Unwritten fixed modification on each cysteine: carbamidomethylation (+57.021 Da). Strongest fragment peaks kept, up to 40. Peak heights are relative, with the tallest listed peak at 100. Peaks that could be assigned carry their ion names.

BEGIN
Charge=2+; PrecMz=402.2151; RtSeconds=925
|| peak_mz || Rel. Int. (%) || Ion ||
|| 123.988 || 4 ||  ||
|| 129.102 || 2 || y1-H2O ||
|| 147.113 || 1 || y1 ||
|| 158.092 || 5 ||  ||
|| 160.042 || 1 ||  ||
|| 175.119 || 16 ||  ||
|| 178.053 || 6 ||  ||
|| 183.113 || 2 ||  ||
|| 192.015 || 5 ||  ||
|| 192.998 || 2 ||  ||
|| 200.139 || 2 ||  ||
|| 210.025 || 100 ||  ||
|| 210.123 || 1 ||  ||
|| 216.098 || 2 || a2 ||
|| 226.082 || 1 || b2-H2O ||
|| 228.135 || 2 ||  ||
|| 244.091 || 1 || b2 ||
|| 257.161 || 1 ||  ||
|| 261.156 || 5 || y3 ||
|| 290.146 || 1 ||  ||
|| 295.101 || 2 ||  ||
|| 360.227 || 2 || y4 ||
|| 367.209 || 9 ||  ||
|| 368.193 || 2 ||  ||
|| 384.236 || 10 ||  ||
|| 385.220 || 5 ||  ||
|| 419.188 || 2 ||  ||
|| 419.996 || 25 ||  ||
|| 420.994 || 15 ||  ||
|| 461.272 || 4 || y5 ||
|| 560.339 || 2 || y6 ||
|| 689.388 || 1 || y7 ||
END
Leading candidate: NEVTVGGK
Confidence: fair
Not ruled out: NEVSNIK, speculative

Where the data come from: Species: Arabidopsis thaliana. Conditions of this sample: treatment: anti-FLAG immunoprecipitation. Cleaved with trypsin. The fragmentation method was HCD, and the measurements were made on Orbitrap Fusion Lumos.